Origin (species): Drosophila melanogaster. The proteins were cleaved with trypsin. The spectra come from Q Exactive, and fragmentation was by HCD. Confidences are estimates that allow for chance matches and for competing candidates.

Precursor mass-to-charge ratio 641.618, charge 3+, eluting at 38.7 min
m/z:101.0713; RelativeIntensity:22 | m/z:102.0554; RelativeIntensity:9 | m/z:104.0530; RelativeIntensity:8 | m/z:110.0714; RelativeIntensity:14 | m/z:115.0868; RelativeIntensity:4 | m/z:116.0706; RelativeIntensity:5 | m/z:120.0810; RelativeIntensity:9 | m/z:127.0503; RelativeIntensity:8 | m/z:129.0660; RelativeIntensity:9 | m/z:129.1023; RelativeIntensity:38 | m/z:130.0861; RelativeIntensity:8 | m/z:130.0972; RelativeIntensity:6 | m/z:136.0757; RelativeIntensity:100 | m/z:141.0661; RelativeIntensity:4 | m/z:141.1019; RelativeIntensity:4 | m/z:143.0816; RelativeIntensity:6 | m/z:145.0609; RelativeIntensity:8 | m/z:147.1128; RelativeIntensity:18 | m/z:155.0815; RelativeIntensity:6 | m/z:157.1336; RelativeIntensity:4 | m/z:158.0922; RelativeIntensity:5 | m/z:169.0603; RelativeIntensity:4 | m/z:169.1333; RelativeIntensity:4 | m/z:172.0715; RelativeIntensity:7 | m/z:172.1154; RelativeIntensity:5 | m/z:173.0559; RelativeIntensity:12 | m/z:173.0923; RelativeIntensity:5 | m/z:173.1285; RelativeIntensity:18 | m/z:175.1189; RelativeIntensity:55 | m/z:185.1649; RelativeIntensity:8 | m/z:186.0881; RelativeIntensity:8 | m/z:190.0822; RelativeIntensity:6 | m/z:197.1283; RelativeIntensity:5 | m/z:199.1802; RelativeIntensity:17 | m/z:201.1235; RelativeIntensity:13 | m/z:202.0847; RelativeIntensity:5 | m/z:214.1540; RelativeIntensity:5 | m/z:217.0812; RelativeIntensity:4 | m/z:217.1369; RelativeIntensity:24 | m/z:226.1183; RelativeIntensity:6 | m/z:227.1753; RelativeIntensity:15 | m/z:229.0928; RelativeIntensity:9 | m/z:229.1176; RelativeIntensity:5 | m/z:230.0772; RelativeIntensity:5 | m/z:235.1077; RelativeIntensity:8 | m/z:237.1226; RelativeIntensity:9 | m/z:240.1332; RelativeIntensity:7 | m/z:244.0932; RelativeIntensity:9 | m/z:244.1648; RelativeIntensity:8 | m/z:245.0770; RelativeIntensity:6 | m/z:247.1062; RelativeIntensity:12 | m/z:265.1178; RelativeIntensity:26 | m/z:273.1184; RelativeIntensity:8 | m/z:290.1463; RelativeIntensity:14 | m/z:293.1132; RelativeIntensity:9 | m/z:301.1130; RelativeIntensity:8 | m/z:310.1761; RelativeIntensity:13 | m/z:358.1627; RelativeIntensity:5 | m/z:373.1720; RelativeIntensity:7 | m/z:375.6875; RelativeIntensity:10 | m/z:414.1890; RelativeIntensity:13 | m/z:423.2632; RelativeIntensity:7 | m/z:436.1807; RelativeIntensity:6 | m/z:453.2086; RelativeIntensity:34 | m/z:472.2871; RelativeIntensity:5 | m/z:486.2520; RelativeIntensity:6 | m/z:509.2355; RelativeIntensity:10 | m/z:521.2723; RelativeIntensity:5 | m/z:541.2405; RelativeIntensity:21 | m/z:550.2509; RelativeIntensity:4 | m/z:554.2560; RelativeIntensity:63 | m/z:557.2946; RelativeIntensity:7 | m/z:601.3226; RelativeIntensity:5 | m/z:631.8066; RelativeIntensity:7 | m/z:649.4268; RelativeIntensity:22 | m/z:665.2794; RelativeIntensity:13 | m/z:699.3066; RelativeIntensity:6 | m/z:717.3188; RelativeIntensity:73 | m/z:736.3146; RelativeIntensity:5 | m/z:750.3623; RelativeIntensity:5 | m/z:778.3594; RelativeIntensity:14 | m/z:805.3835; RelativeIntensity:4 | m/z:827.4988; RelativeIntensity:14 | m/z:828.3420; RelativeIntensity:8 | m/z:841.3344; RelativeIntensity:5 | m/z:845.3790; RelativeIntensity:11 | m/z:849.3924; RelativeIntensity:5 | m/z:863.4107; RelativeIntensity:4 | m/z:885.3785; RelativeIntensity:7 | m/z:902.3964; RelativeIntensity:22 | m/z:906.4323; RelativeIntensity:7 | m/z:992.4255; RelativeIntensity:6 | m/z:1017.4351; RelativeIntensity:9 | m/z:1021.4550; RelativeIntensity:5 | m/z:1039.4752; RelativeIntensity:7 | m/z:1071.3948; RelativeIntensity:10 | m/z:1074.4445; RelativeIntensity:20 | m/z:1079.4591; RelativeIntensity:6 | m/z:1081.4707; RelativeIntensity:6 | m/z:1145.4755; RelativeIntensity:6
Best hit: YEKEDLAGN[Deamidated]GQYTYDR
Reliability: firm, 99%
Competing matches: none in contention
Mods: deamidation on N9 | Theoretical neutral mass: 1921.8330 Da | Intensity explained: 57% | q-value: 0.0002 | From protein: Isoleucine--tRNA ligase, cytoplasmic (IleRS, Q8MSW0) | Location: 680-695 | Stretches of unproven order: Y1-E2, K3-E4
Peak identities: 175.1189: y1+ +R | 290.1463: y2+ +D | 453.2086: y3+ +Y | 554.2560: y4+ +T | 717.3188: y5+ +Y | 845.3790: y6+ +Q | 902.3964: y7+ +G | 1017.4351: y8+ +N[Deamidated] | 1074.4445: y9+ +G | 1145.4755: y10+ +A | 293.1132: b2+ +YE | 550.2509: b4+ +KE | 665.2794: b5+ +D | 778.3594: b6+ +L | 849.3924: b7+ +A | 906.4323: b8+ +G | 1021.4550: b9+ +N[Deamidated] | 158.0922: y1-NH3+ | 273.1184: y2-NH3+ | 436.1807: y3-NH3+ | 699.3066: y5-H2O+ | 828.3420: y6-NH3+ | 414.1890: y6-H2O++ | 885.3785: y7-NH3+ | 265.1178: a2+ | 750.3623: a6+ | 129.0660: internal-AG | 145.0609: internal-GN[Deamidated]-CO | 173.0559: internal-GN[Deamidated] | 186.0881: internal-GQ | 201.1235: internal-DL-CO | 217.0812: internal-ED-CO | 229.1176: internal-DL | 230.0772: internal-GN[Deamidated]G | 244.0932: internal-AGN[Deamidated] | 245.0770: internal-ED | 301.1130: internal-N[Deamidated]GQ | 358.1627: internal-EDL | 373.1720: internal-KED | 486.2520: internal-KEDL | 101.0713: Q immonium | 102.0554: E immonium | 136.0757: Y immonium